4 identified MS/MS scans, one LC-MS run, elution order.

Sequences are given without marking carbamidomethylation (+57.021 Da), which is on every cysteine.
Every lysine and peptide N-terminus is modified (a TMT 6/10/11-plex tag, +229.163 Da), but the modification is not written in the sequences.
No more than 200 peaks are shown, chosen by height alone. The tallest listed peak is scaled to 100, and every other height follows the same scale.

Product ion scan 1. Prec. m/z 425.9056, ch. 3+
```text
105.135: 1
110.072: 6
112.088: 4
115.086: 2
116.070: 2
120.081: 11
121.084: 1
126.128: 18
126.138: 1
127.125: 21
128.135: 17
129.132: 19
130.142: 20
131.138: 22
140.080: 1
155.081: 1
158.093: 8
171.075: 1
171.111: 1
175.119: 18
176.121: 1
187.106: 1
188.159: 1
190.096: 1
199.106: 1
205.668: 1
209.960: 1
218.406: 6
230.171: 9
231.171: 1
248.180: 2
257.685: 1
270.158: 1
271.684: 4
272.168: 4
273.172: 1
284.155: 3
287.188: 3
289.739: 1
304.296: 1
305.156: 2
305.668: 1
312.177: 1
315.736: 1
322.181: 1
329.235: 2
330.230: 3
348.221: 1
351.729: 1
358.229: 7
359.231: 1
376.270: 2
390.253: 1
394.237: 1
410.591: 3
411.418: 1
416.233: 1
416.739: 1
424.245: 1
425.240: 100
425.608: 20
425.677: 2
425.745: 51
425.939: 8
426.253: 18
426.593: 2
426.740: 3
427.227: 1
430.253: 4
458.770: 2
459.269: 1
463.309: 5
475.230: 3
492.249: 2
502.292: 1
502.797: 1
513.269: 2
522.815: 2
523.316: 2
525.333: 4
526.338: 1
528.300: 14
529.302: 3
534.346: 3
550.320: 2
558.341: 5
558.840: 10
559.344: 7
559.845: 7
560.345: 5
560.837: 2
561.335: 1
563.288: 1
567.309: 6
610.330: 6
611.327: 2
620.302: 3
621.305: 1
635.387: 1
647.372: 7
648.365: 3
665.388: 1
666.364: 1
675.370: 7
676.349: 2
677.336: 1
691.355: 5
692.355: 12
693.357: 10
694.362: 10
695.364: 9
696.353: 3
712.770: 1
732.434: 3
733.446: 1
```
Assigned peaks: 175.119 y1 +R, 272.168 y2 +P, 513.269 y5 +SGP, 610.330 y6 +P, 305.668 y6++, 430.253 b2 +AE, 567.309 b3 +H, 284.155 b3++, 666.364 b4 +V, 158.093 y1-NH3, 648.365 b4-H2O, 110.072 immonium H, 112.088 immonium R-NH3, 230.171 whole tag, 126.128 tag reporter, 127.125 tag reporter, 128.135 tag reporter, 129.132 tag reporter, 130.142 tag reporter, 131.138 tag reporter, 176.121 y1 isotope, 273.172 y2 isotope
Shortlist: {"AEHVPSGPPR": "90%"}
Monoisotopic mass: 1274.6934 Da
Bond coverage: 6 of 9
Measured neutral mass: 1274.695 Da

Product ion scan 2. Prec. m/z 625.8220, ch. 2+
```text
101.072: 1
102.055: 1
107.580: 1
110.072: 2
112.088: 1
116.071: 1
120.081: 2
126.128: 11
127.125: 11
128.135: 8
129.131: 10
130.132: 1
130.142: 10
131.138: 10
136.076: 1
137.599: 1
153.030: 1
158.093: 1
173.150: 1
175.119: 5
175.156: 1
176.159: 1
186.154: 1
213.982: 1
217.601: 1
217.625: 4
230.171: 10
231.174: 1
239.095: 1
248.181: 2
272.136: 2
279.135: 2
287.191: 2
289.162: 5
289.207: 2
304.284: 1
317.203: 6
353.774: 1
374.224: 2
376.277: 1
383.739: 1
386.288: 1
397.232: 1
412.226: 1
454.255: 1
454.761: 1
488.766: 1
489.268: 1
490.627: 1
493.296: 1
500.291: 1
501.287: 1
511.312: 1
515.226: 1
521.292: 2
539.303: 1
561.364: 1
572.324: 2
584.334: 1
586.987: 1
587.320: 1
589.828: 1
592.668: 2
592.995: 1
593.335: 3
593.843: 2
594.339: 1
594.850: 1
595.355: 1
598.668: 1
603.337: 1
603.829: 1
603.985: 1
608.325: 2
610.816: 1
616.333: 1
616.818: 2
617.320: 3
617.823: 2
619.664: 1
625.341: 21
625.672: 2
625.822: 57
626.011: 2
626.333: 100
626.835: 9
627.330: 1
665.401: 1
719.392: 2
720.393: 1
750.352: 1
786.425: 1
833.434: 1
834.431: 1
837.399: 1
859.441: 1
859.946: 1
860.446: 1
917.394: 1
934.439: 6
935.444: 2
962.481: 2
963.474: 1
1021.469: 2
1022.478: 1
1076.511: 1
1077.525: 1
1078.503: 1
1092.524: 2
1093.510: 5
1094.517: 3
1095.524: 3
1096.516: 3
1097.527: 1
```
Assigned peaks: 175.119 y1 +R, 289.162 y2 +N, 750.352 y6, 934.439 y8 +PS, 317.203 b1 +S, 501.287 b3 +PS, 572.324 b4 +A, 719.392 b5 +F, 833.434 b6 +N, 962.481 b7 +E, 1076.511 b8 +N, 158.093 y1-NH3, 272.136 y2-NH3, 515.226 y4-NH3, 289.207 a1, 616.818 prec-H2O++, 625.822 prec++, 102.055 immonium E, 112.088 immonium R-NH3, 120.081 immonium F, 230.171 whole tag, 126.128 tag reporter, 127.125 tag reporter, 128.135 tag reporter, 129.131 tag reporter, 130.132 tag reporter, 130.142 tag reporter, 131.138 tag reporter, 231.174 whole tag isotope, 617.320 prec-H2O++ isotope, 617.823 prec-H2O++ 2nd isotope, 720.393 b5 isotope, 834.431 b6 isotope, 935.444 y8 isotope
Shortlist: {"SPSAFNENR": "99%"}
Monoisotopic mass: 1249.6254 Da
Bond coverage: 7 of 8
Measured neutral mass: 1249.629 Da

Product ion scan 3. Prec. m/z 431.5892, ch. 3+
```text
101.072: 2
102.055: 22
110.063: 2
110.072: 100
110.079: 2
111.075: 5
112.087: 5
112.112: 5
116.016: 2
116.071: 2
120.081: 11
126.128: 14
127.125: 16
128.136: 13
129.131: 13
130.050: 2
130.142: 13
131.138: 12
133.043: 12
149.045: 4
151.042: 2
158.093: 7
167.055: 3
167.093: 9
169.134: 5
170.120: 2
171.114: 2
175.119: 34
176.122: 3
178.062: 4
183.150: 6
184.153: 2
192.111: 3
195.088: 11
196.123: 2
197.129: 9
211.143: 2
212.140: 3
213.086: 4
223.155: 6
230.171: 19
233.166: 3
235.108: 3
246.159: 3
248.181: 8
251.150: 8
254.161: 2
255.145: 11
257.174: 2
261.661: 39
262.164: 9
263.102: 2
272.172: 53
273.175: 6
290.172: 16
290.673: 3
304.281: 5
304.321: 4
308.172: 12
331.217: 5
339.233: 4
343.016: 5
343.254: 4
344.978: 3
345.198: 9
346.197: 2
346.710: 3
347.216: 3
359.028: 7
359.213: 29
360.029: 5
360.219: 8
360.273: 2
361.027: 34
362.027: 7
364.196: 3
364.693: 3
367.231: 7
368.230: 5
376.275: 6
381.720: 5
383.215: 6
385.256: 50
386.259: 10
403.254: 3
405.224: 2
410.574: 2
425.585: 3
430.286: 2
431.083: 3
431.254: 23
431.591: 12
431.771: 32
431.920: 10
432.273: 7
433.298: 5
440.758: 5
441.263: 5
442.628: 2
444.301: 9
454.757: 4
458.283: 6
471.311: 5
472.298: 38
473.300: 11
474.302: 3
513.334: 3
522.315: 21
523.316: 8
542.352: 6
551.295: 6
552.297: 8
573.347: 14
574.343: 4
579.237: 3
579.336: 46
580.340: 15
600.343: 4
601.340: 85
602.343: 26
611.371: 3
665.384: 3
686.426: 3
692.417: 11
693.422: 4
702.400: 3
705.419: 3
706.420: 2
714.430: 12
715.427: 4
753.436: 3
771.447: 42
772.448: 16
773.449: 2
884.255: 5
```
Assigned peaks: 175.119 y1 +R, 272.172 y2 +P, 385.256 y3 +L, 522.315 y4 +H, 261.661 y4++, 579.336 y5 +G, 290.172 y5++, 692.417 y6 +L, 346.710 y6++, 359.213 b1 +E, 472.298 b2 +L, 601.340 b3 +E, 714.430 b4 +L, 771.447 b5 +G, 454.757 b6++ +H, 158.093 y1-NH3, 254.161 y2-H2O, 255.145 y2-NH3, 753.436 b5-H2O, 331.217 a1, 444.301 a2, 573.347 a3, 686.426 a4, 425.585 prec-H2O+++, 431.591 prec+++, 167.093 internal GH-CO, 171.114 internal LG, 183.150 internal LP-CO, 195.088 internal GH, 211.143 internal LP, 223.155 internal HL-CO, 251.150 internal HL, 308.172 internal LGH, 405.224 internal GHLP, 102.055 immonium E, 110.072 immonium H, 112.087 immonium R-NH3, 230.171 whole tag, 126.128 tag reporter, 127.125 tag reporter, 128.136 tag reporter, 129.131 tag reporter, 130.142 tag reporter, 131.138 tag reporter, 111.075 immonium H isotope, 176.122 y1 isotope, 184.153 internal LP-CO isotope, 262.164 y4++ isotope, 273.175 y2 isotope, 290.673 y5++ isotope, 360.219 b1 isotope, 386.259 y3 isotope, 473.300 b2 isotope, 474.302 b2 2nd isotope, 523.316 y4 isotope, 580.340 y5 isotope, 602.343 b3 isotope, 693.422 y6 isotope, 715.427 b4 isotope, 772.448 b5 isotope, 773.449 b5 2nd isotope
Shortlist: {"ELELGHLPR": "99%"}
Monoisotopic mass: 1291.7451 Da
Bond coverage: 8 of 8
Measured neutral mass: 1291.746 Da

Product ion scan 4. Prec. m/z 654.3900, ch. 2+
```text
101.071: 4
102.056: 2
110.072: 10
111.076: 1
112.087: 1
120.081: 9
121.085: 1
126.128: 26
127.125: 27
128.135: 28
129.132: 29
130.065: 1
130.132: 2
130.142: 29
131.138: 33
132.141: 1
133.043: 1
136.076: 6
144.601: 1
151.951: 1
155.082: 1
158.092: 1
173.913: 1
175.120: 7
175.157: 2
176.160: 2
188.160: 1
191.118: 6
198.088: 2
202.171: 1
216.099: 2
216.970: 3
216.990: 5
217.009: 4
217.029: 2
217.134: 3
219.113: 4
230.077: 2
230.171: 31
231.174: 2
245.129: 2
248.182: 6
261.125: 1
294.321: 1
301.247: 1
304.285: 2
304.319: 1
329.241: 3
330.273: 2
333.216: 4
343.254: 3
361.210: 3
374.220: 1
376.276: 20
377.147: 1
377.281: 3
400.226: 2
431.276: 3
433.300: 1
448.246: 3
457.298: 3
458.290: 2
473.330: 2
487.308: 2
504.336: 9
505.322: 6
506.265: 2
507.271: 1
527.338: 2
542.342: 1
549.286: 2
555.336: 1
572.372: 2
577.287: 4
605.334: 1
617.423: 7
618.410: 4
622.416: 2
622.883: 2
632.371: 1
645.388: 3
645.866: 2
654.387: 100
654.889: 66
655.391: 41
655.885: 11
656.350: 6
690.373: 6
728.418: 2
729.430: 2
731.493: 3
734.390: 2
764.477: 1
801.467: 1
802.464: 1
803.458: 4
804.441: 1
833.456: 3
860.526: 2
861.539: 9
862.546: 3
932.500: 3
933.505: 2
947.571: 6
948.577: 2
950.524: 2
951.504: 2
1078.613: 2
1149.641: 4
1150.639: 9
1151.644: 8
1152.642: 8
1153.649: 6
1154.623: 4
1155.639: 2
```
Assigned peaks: 376.276 y1 +K, 505.322 y2 +E, 618.410 y3 +I, 731.493 y4 +L, 860.526 y5 +E, 947.571 y6 +S, 361.210 b1 +M, 448.246 b2 +S, 577.287 b3 +E, 690.373 b4 +L, 803.458 b5 +I, 932.500 b6 +E, 487.308 y2-H2O, 333.216 a1, 549.286 a3, 645.388 prec-H2O++, 645.866 prec-NH3++, 654.387 prec++, 102.056 immonium E, 230.171 whole tag, 126.128 tag reporter, 127.125 tag reporter, 128.135 tag reporter, 129.132 tag reporter, 130.132 tag reporter, 130.142 tag reporter, 131.138 tag reporter, 132.141 tag reporter isotope, 231.174 whole tag isotope, 377.281 y1 isotope, 654.889 prec++ isotope, 655.391 prec++ 2nd isotope, 933.505 b6 isotope, 948.577 y6 isotope
Shortlist: {"MSELIEK": "99%"}
Monoisotopic mass: 1306.7572 Da
Bond coverage: 6 of 6
Measured neutral mass: 1306.765 Da

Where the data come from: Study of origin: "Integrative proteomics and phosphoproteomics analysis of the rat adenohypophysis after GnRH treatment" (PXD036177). The origin of the sample is Rattus norvegicus. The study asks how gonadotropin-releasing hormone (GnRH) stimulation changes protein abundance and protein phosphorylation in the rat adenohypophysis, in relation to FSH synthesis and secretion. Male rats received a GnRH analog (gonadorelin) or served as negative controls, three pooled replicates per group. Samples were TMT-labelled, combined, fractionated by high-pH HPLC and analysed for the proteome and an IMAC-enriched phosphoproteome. Sample conditions: material: adenohypophysis; multiplexed conditions: negative control and GnRH (gonadorelin) treated. Peptides were generated by digestion with trypsin. Instrument = Q Exactive HF; fragmentation = HCD.